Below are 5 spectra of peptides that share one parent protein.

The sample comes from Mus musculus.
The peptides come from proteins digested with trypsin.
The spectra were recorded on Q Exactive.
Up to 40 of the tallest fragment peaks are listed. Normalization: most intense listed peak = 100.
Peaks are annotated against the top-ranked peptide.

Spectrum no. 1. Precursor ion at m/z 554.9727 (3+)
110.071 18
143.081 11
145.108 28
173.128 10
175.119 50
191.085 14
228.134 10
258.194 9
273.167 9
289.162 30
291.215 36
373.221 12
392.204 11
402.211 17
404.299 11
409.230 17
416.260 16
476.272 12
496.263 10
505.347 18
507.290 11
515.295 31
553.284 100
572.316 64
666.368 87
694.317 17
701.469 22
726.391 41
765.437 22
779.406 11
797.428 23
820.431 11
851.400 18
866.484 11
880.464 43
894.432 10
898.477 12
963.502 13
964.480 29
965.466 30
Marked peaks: {"y5": 553.284, "y6": 666.368, "b4": 572.316, "y1": 175.119, "b8-H2O": 880.464, "b6": 726.391, "b3": 515.295, "whole tag": 145.108, "b7": 797.428, "y7": 765.437, "imm H": 110.071, "b2": 402.211, "y3": 409.230, "b8": 898.477, "y3-NH3": 392.204, "y8": 866.484, "y4": 496.263, "b1": 273.167}
Proposed peptide: [iTRAQ4plex]-QELGPGATVLGSPHR (prob. 99%)

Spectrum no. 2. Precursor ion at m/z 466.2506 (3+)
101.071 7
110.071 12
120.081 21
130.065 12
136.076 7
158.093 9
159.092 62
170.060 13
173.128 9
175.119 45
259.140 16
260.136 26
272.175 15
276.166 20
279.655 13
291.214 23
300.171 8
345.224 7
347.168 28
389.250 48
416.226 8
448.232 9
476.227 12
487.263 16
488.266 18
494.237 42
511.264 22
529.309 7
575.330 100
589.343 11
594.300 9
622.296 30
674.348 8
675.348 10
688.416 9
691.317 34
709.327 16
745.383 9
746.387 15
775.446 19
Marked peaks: {"y4": 575.330, "imm W": 159.092, "y3": 389.250, "y1": 175.119, "b3": 494.237, "b5-H2O": 691.317, "b4": 622.296, "b2": 347.168, "b1": 260.136, "imm F": 120.081, "y2": 276.166, "y6": 775.446, "b5": 709.327, "y2-NH3": 259.140, "int(LW-CO)": 272.175, "y4-NH3 2+": 279.655, "b3-H2O": 476.227, "a4": 594.300, "y5": 688.416, "y1-NH3": 158.093, "int(LW)": 300.171, "imm Q": 101.071}
Proposed peptide: [iTRAQ4plex]-DSFQSLWLTR (prob. 99%)

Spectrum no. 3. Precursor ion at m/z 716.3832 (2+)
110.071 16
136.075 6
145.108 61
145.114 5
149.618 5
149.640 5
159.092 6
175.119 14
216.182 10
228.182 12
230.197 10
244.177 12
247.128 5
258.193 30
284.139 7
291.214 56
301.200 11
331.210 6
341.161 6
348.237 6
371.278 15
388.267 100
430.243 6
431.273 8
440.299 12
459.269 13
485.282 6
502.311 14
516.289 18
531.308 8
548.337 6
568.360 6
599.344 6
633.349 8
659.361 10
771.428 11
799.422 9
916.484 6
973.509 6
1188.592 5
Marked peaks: {"y2": 388.267, "whole tag": 145.108, "y1": 291.214, "b4": 516.289, "y3": 502.311, "b3": 459.269, "b1": 244.177, "a6": 771.428, "a1": 216.182, "b6": 799.422, "a3": 431.273, "y4": 633.349, "int(PW)": 284.139, "imm W": 159.092, "y3-NH3": 485.282, "y7": 973.509, "y6": 916.484, "int(GPW)": 341.161, "b2": 331.210, "y9": 1188.592}
Proposed peptide: [iTRAQ4plex]-VSQGPWMNPK[iTRAQ4plex] (prob. 99%)

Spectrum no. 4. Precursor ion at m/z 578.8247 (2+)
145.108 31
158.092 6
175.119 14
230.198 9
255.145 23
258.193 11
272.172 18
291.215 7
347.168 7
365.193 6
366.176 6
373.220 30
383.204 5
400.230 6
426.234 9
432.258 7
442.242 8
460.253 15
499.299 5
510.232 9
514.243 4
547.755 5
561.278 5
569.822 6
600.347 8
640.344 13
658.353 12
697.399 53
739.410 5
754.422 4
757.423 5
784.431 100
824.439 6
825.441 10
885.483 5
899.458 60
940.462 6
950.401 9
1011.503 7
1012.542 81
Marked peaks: {"y7": 784.431, "y8": 899.458, "y6": 697.399, "whole tag": 145.108, "b2": 373.220, "y2-NH3": 255.145, "y2": 272.172, "b3": 460.253, "y1": 175.119, "b5-H2O": 640.344, "b5": 658.353, "b1": 258.193, "a1": 230.198, "int(PTVQ)": 426.234, "y5": 600.347, "b3-H2O": 442.242, "a3": 432.258, "y3": 400.230, "y1-NH3": 158.092, "precursor-H2O 2+": 569.822, "b7": 885.483, "b6-H2O": 739.410, "y4": 499.299, "b6": 757.423, "y3-NH3": 383.204}
Proposed peptide: [iTRAQ4plex]-LDSPTVQPR (prob. 99%)

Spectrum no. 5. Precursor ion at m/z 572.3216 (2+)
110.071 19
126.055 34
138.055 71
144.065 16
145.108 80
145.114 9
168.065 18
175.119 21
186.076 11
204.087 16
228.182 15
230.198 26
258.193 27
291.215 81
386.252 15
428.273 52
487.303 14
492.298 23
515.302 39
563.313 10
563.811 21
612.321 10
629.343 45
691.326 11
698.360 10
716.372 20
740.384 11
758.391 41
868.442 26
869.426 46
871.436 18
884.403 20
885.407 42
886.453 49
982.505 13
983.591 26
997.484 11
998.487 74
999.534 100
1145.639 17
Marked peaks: {"y1": 291.215, "whole tag": 145.108, "y2": 428.273, "y6": 886.453, "y6-NH3": 869.426, "b4": 629.343, "y5": 758.391, "b3": 515.302, "b1": 258.193, "y6-H2O": 868.442, "a1": 230.198, "precursor-NH3 2+": 563.811, "b5": 716.372, "imm H": 110.071, "b2": 386.252, "a3": 487.303, "y5-H2O": 740.384, "precursor-H2O 2+": 563.313, "b5-H2O": 698.360}
Proposed peptide: [iTRAQ4plex]-IQENSHK[iTRAQ4plex] (prob. 99%)

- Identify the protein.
  Actin-like 11 (Actl11, Q9D5V1).

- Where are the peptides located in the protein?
  VSQGPWMNPK (32-41), IQENSHK (358-364), LDSPTVQPR (581-589), QELGPGATVLGSPHR (1153-1167), DSFQSLWLTR (1182-1191).

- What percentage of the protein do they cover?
  The peptides include 51 of the 1207 residues of the protein (4%).